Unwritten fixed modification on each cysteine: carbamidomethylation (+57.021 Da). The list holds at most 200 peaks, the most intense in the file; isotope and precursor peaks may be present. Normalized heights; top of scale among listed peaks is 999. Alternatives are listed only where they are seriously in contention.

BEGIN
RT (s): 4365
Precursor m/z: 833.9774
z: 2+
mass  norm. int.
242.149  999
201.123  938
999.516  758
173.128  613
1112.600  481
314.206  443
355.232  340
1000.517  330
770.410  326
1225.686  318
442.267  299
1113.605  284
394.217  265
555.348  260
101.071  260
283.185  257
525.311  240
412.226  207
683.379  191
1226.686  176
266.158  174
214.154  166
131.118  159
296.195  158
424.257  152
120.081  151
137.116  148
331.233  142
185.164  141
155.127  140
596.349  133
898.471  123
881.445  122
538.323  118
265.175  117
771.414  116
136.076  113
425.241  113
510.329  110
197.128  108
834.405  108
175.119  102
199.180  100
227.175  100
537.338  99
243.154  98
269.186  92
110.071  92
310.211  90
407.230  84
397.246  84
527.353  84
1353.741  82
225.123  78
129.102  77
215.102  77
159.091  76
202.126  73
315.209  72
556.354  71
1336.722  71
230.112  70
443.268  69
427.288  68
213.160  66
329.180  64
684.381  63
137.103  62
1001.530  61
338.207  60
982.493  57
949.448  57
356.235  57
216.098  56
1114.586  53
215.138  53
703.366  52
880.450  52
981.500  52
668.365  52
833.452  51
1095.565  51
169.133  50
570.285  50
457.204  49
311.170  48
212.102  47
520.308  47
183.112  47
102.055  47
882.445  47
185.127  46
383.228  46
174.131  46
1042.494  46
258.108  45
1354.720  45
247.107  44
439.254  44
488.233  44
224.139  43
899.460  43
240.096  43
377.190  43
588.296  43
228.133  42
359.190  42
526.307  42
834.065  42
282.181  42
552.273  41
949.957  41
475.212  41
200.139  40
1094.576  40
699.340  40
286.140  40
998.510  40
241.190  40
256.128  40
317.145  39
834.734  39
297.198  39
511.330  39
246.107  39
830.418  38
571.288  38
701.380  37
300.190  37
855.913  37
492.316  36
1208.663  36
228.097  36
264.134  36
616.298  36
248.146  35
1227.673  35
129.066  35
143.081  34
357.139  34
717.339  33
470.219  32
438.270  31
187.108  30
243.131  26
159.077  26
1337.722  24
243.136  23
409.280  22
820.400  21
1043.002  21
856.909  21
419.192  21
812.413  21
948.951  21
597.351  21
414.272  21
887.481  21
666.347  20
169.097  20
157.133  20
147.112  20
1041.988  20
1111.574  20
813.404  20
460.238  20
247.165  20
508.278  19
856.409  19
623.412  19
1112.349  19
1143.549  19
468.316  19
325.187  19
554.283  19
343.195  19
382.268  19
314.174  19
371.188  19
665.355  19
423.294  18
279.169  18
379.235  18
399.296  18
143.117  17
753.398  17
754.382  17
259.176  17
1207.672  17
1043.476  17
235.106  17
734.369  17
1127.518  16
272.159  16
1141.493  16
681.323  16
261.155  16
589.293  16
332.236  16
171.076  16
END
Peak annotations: 155.127 is y1; 283.185 is y2; 412.226 is y3; 525.311 is y4; 596.349 is y5; 683.379 is y6; 770.410 is y7; 898.471 is y8; 999.516 is y9; 1112.600 is y10; 1225.686 is y11; 1353.741 is y12; 201.123 is b2; 314.206 is b3; 442.267 is b4; 555.348 is b5; 137.116 is y1-18; 265.175 is y2-18; 266.158 is y2-17; 394.217 is y3-18; 666.347 is y6-17; 881.445 is y8-17; 981.500 is y9-18; 982.493 is y9-17; 1095.565 is y10-17; 1207.672 is y11-18; 1208.663 is y11-17; 1336.722 is y12-17; 668.365 is y12-18^2; 183.112 is b2-18; 296.195 is b3-18; 424.257 is b4-18; 425.241 is b4-17; 537.338 is b5-18; 538.323 is b5-17; 173.128 is a2; 414.272 is a4; 527.353 is a5; 157.133 is internal AL-28; 159.077 is internal SA; 185.127 is internal AL; 197.128 is internal IT-18; 199.180 is internal LL-28; 212.102 is internal TQ-18; 214.154 is internal LQ-28; 215.138 is internal IT; 216.098 is internal QS; 225.123 is internal LE-18; 227.175 is internal LL; 228.097 is internal SSA-18; 230.112 is internal TQ; 240.096 is internal EQ-18; 242.149 is internal LQ; 243.131 is internal LE; 246.107 is internal SSA; 258.108 is internal EQ; 272.159 is internal SAL; 317.145 is internal TQS; 325.187 is internal ITQ-18; 343.195 is internal ITQ; 355.232 is internal LLQ; 359.190 is internal SSAL; 371.188 is internal LEQ; 468.316 is internal LLQL; 101.071 is immonium Q; 102.055 is immonium E; 174.131 is a2 iso1; 202.126 is b2 iso1; 243.154 is internal LQ iso1; 297.198 is b3-18 iso1; 315.209 is b3 iso1; 356.235 is internal LLQ iso1; 443.268 is b4 iso1; 556.354 is b5 iso1; 597.351 is y5 iso1; 684.381 is y6 iso1; 771.414 is y7 iso1; 882.445 is y8-17 iso1; 1000.517 is y9 iso1; 1113.605 is y10 iso1; 1226.686 is y11 iso1; 1337.722 is y12-17 iso1
Sequences that fit:
1) SLLQLITQSSALEQK[+8.0142]	almost certain, 99%
Mods: a heavy SILAC label on K15 | Calculated mass: 1665.9392 Da | Precursor mass error: +0.6 ppm | Backbone bonds with an ion: 13 of 14 | Organism: Homo sapiens

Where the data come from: Sample from Homo sapiens. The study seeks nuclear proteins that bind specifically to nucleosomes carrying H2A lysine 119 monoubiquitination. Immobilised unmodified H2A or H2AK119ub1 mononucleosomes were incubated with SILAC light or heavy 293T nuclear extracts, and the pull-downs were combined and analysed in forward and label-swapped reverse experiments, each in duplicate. Sample details: strain: HEK293T; material: nuclear extract pull-down; extract: mononucleosome pull-down, in-gel digest; bait: H2AK119ub1 mononucleosome and unmodified H2A mononucleosome mixed. Proteins were proteolysed with trypsin. These are HCD spectra acquired on Q Exactive.